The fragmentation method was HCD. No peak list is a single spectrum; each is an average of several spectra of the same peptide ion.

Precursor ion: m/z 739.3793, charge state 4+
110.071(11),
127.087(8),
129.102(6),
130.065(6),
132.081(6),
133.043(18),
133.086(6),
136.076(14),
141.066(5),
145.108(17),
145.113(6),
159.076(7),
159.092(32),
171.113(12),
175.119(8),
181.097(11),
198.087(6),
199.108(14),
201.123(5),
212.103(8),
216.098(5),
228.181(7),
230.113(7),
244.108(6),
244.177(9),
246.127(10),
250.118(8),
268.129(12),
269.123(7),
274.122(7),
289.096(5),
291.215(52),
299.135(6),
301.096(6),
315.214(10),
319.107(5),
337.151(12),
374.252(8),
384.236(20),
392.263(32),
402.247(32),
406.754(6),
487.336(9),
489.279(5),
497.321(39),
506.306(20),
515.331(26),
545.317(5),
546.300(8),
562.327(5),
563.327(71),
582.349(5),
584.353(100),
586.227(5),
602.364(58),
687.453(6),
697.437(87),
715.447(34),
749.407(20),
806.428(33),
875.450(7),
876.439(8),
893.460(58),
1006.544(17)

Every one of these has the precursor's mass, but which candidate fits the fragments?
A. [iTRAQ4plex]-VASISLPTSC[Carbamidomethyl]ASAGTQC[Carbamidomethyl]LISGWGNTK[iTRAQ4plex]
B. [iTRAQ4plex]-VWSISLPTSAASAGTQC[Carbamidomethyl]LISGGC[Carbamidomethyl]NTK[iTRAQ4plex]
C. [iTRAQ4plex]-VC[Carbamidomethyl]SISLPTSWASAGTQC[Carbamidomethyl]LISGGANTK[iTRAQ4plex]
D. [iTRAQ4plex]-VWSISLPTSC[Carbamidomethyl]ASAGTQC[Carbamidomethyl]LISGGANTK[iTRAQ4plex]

A, namely [iTRAQ4plex]-VASISLPTSC[Carbamidomethyl]ASAGTQC[Carbamidomethyl]LISGWGNTK[iTRAQ4plex].

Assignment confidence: confident, 99%
Assigned peaks:
- 133.043: immonium C(cam)
- 141.066: internal-AS-H2O
- 145.108: whole tag
- 159.076: internal-AS
- 159.092: immonium W
- 171.113: internal-PT-CO
- 181.097: internal-PT-H2O
- 198.087: internal-NT-H2O
- 199.108: internal-PT
- 201.123: internal-SI
- 212.103: internal-TQ-H2O
- 216.098: internal-NT
- 230.113: internal-TQ
- 244.108: internal-GW
- 244.177: b1
- 246.127: internal-C[Carbamidomethyl]L-CO
- 274.122: internal-C[Carbamidomethyl]L
- 289.096: internal-QC[Carbamidomethyl]
- 291.215: y1
- 301.096: internal-SC[Carbamidomethyl]A-H2O
- 315.214: b2
- 319.107: internal-SC[Carbamidomethyl]A
- 374.252: a3
- 384.236: b3-H2O
- 392.263: y2
- 402.247: b3
- 487.336: a4
- 489.279: y3-NH3
- 497.321: b4-H2O
- 506.306: y3
- 515.331: b4
- 545.317: y4-H2O
- 546.300: y4-NH3
- 563.327: y4
- 584.353: b5-H2O
- 602.364: b5
- 687.453: a6
- 697.437: b6-H2O
- 715.447: b6
- 749.407: y5
- 806.428: y6
- 875.450: y7-H2O
- 876.439: y7-NH3
- 893.460: y7
- 1006.544: y8